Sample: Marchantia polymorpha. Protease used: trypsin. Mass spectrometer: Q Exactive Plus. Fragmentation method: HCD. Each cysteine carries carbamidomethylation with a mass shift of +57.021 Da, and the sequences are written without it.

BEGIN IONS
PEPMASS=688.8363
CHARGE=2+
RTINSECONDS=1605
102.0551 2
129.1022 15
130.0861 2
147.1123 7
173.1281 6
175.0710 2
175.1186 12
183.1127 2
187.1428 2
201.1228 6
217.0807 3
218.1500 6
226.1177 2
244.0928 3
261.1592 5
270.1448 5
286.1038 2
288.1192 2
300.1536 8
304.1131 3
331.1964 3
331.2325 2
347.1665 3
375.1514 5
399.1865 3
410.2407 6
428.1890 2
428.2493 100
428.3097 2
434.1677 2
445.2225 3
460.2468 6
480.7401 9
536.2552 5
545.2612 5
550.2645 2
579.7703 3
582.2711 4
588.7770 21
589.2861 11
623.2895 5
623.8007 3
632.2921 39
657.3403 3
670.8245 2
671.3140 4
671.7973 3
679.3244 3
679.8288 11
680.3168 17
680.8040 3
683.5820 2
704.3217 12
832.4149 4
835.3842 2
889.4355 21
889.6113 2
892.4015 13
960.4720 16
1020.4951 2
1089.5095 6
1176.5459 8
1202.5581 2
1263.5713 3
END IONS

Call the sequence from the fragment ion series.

Neutral mass 1375.658 Da (precursor m/z 688.8363, 2+).

y series, C-terminal residue first, counted from water plus a proton (19.018):
y1 175.1186: +156.1008 = R
y3 347.1665: +172.0479 = a mass that would fit D + G
y4 460.2468: +113.0803 = L/I
y6 704.3217: +244.0749 = a mass that would fit D + E, or M(+15.99) + P
y7 832.4149: +128.0932 = K
y8 889.4355: +57.0206 = G
y9 960.4720: +71.0365 = A
y10 1089.5095: +129.0375 = E
y11 1176.5459: +87.0364 = S
y12 1263.5713: +87.0254 = S
Spacing between the final y ion and MH+: 113.09 = L/I

b series, reading in from the N-terminus, initial value a proton (1.007):
b2 201.1228: +200.1155 = a mass that would fit L/I + S, or T + V
b(n) 1202.5581: +1001.4353 = a stretch that the mass alone does not identify
Gap from the last b ion to MH+ - H2O: 156.10 = R

Together the steps give LSSEAGK[gap 244.0749]L[gap 172.0479]R, with each open stretch written as its mass. Any L could be I.

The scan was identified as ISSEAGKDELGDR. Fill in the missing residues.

244.0749 Da is DE, whose residues add up to 244.070.
172.0479 Da is GD, whose residues add up to 172.048.
Total: 1375.658 Da calculated, 1375.658 Da from the precursor.

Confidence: secure
Fragment matches: 175.1186 is y1 | 347.1665 is y3 | 460.2468 is y4 | 704.3217 is y6 | 832.4149 is y7 | 889.4355 is y8 | 445.2225 is y8++ | 960.4720 is y9 | 480.7401 is y9++ | 1089.5095 is y10 | 1176.5459 is y11 | 588.7770 is y11++ | 1263.5713 is y12 | 632.2921 is y12++ | 201.1228 is b2 | 1202.5581 is b12 | 536.2552 is y10-H2O++ | 579.7703 is y11-H2O++ | 623.2895 is y12-H2O++ | 183.1127 is b2-H2O | 270.1448 is b3-H2O | 399.1865 is b4-H2O | 173.1281 is a2 | 679.8288 is parent-H2O++ | 680.3168 is parent-NH3++ | 175.0710 is int(SS) | 217.0807 is int(SE) | 286.1038 is int(SSE-H2O) | 288.1192 is int(SEA) | 300.1536 is int(ELG) | 304.1131 is int(SSE) | 375.1514 is int(SSEA) | 102.0551 is imm E